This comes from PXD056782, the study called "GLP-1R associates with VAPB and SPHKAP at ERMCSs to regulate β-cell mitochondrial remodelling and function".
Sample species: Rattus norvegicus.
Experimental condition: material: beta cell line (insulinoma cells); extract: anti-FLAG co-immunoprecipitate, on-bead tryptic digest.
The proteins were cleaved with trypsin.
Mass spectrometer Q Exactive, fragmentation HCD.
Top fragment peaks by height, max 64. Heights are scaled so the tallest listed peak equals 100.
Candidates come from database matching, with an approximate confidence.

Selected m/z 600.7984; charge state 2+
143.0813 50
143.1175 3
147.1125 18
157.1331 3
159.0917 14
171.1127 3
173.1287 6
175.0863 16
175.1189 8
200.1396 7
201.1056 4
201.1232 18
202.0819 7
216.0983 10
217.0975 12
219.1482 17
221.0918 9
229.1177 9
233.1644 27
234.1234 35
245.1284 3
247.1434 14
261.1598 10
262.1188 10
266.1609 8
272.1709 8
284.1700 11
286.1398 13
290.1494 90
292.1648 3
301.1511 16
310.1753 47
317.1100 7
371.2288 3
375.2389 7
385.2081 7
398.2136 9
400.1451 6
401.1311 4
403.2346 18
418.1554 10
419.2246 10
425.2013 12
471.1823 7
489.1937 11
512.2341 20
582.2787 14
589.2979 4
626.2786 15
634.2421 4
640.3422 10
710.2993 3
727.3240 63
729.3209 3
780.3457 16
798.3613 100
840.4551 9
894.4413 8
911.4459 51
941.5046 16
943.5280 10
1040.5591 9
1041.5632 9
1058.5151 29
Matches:
  [+43.0058]-VFLATNSDYK (prob. 90%)
Modified residues: carbamylation on the N-terminus
Molecular formula: C54H81N13O18
Bond coverage: 9 of 9
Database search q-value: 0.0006
Protein: Cytosolic purine 5'-nucleotidase (Nt5c2, D3ZMY7)
Residues: 245-254
Stretches of unproven order: none
Peak annotations:
143.0813 50 b1
143.1175 3 unassigned
147.1125 18 y1
157.1331 3 unassigned
159.0917 14 unassigned
171.1127 3 unassigned
173.1287 6 unassigned
175.0863 16 unassigned
175.1189 8 unassigned
200.1396 7 unassigned
201.1056 4 unassigned
201.1232 18 unassigned
202.0819 7 NS internal
216.0983 10 TN internal
217.0975 12 unassigned
219.1482 17 unassigned
221.0918 9 unassigned
229.1177 9 unassigned
233.1644 27 FL-CO internal
234.1234 35 unassigned
245.1284 3 unassigned
247.1434 14 unassigned
261.1598 10 FL internal
262.1188 10 unassigned
266.1609 8 unassigned
272.1709 8 unassigned
284.1700 11 unassigned
286.1398 13 unassigned
290.1494 90 b2
292.1648 3 y2-H2O
301.1511 16 unassigned
310.1753 47 y2
317.1100 7 NSD internal
371.2288 3 unassigned
375.2389 7 a3
385.2081 7 unassigned
398.2136 9 unassigned
400.1451 6 unassigned
401.1311 4 unassigned
403.2346 18 b3
418.1554 10 TNSD internal
419.2246 10 unassigned
425.2013 12 y3
471.1823 7 unassigned
489.1937 11 unassigned
512.2341 20 y4
582.2787 14 unassigned
589.2979 4 unassigned
626.2786 15 y5
634.2421 4 unassigned
640.3422 10 unassigned
710.2993 3 y6-NH3
727.3240 63 y6
729.3209 3 unassigned
780.3457 16 y7-H2O
798.3613 100 y7
840.4551 9 unassigned
894.4413 8 unassigned
911.4459 51 y8
941.5046 16 unassigned
943.5280 10 unassigned
1040.5591 9 unassigned
1041.5632 9 unassigned
1058.5151 29 y9